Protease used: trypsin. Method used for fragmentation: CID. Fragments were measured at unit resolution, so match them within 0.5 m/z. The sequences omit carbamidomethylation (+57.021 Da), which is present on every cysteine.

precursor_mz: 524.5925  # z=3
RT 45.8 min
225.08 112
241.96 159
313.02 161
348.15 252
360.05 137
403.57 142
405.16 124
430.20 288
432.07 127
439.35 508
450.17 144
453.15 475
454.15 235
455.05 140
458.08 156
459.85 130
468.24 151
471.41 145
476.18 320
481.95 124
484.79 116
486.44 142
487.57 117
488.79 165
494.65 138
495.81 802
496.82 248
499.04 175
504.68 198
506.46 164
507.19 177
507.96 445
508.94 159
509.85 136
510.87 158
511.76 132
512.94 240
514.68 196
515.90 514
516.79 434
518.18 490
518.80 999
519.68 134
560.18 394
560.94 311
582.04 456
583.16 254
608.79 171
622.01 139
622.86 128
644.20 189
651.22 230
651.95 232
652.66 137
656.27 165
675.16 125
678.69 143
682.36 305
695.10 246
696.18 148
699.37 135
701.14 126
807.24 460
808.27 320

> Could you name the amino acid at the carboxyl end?
The residue is arginine (R).

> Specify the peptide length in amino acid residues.
Its length is 14 residues.

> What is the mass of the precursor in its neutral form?
1570.756 Da, which is the difference m/z − 1.00728 multiplied by 3.

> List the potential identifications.
AQHVGEPSALEFMR (0.99)

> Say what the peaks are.
360.05 -> b7++, 403.57 -> b8++, 439.35 -> b9++, 453.15 -> y3, 495.81 -> b10++, 518.80 -> prec-H2O+++, 560.18 -> b11++, 582.04 -> y4, 622.01 -> b6, 695.10 -> y5, 699.37 -> b13++

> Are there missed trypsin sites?
The peptide contains none.

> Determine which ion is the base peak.
Assignment for m/z 518.80: prec-H2O+++, i.e. the whole peptide after loss of water.

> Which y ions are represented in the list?
y3, y4 and y5.

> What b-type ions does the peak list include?
b6, b7, b8, b9, b10, b11 and b13.